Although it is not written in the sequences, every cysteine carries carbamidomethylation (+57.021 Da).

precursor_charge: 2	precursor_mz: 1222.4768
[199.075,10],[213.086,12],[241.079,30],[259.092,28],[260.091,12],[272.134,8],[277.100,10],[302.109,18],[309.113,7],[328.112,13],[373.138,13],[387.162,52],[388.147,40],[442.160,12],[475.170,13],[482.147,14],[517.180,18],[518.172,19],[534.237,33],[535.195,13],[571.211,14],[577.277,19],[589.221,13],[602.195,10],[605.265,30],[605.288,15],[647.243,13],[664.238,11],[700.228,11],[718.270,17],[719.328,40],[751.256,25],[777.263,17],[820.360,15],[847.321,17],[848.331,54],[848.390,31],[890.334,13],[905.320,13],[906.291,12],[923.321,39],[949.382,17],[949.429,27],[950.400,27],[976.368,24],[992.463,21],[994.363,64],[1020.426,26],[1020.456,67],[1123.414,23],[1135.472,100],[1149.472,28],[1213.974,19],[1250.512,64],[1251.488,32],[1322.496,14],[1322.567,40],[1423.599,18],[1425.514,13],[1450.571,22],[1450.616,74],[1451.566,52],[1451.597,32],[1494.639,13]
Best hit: RDDFANETADDAEAGDSEEEEE (98%)
Explained intensity: 37%
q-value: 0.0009
Taxon: Escherichia coli
Observed mass: 2442.939 Da
Residues whose order the peaks leave open: R1-D2, N6-A9, A12-E13, G15-D16
Interpreted peaks: y2-H2O at 259.09; b2 at 272.13; y2 at 277.10; int ADDA at 373.14; b3 at 387.16; int SEEE at 475.17; y4-H2O at 517.18; b4 at 534.24; y4 at 535.20; a5 at 577.28; b5 at 605.27; y5 at 664.24; y6 at 751.26; b16++ at 847.32; y8 at 923.32; y9 at 994.36; b9 at 1020.43; b10 at 1135.47; b11 at 1250.51; b13 at 1450.57

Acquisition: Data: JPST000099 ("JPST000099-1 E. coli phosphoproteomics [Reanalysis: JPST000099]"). The sample material stems from Escherichia coli. The sample: extract: phosphopeptide enrichment. Cleavage enzyme: trypsin. Acquired on TripleTOF 5600.